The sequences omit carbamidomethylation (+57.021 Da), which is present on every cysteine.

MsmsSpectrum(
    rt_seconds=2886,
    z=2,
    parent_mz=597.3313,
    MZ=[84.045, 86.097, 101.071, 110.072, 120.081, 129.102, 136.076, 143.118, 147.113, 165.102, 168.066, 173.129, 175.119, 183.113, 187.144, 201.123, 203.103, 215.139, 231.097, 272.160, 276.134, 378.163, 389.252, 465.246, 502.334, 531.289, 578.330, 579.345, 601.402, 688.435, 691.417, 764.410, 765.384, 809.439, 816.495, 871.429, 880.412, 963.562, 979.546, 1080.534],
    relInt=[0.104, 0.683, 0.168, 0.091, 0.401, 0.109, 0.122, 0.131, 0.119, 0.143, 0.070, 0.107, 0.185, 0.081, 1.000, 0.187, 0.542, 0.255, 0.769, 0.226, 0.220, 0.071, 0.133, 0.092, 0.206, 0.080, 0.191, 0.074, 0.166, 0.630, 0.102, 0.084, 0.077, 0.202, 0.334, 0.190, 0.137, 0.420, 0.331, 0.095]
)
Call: TEFQSVLTLR
Estimated probability: 0.99
Modifications: none | Formula: C53H88N14O17 | Theoretical neutral mass: 1192.6452 Da | Precursor mass error: +2.4 ppm | Explained intensity: 67% | Bonds covered: 7 of 9 | From protein: Nudix hydrolase domain-containing protein (PSYICH_LOCUS1522, A0A9P0G7D2) | Protein positions: 163-172 | Species: Psylliodes chrysocephalus | Measured neutral mass: 1192.648 Da
Matched peaks: 187.144 is int. LT-CO | 231.097 is b_2 | 86.097 is imm. L/I | 688.435 is y_6 | 203.103 is a_2 | 963.562 is y_8 | 120.081 is imm. F | 816.495 is y_7 | 215.139 is int. LT | 276.134 is int. FQ | 502.334 is y_4 | 175.119 is y_1 | 101.071 is imm. Q | 601.402 is y_5 | 389.252 is y_3 | 84.045 is imm. E-H2O | 378.163 is b_3

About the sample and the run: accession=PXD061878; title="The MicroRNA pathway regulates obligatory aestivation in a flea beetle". The sample originates from Psylliodes chrysocephalus. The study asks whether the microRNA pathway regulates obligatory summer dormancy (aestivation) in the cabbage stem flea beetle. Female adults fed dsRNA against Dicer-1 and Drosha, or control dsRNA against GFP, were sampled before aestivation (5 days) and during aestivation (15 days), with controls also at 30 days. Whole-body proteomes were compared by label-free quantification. Recorded for this sample: material: whole body, adult females (pool of 4). Cleavage enzyme: trypsin. Fragmentation was carried out by HCD, with Q Exactive as the instrument.